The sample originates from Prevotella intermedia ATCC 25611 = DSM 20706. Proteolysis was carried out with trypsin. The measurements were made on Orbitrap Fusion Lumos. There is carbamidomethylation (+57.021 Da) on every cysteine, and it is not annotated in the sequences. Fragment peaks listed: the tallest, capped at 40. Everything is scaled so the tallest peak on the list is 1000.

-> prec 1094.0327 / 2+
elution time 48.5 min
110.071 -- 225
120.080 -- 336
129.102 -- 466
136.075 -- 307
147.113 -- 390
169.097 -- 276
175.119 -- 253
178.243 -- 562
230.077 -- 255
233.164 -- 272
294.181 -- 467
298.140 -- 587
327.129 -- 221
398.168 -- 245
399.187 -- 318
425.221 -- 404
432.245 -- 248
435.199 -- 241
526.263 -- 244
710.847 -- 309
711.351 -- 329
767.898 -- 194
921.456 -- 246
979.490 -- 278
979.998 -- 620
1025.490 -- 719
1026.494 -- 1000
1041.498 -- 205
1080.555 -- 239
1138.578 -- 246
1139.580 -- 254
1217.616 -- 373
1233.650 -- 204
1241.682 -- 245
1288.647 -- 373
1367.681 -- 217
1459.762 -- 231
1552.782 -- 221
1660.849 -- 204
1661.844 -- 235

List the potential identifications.
NDPAETTGLAHYLEHIMFK (0.99)

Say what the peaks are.
110.071 -> imm H, 120.080 -> imm F, 129.102 -> y1-H2O, 136.075 -> imm Y, 147.113 -> y1, 230.077 -> b2, 294.181 -> y2, 298.140 -> int PAE, 327.129 -> b3, 398.168 -> b4, 399.187 -> int PAET, 425.221 -> y3, 979.490 -> y17++, 979.998 -> y17++ isotope, 1080.555 -> y8, 1217.616 -> y9, 1288.647 -> y10, 1660.849 -> y14, 1661.844 -> y14 isotope

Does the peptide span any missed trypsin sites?
None were missed.

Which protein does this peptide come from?
Peptidase M16 (CTM58_01135, A0A2M8TSA9), residues 74 to 92; it is shared, with other genes numbering 13.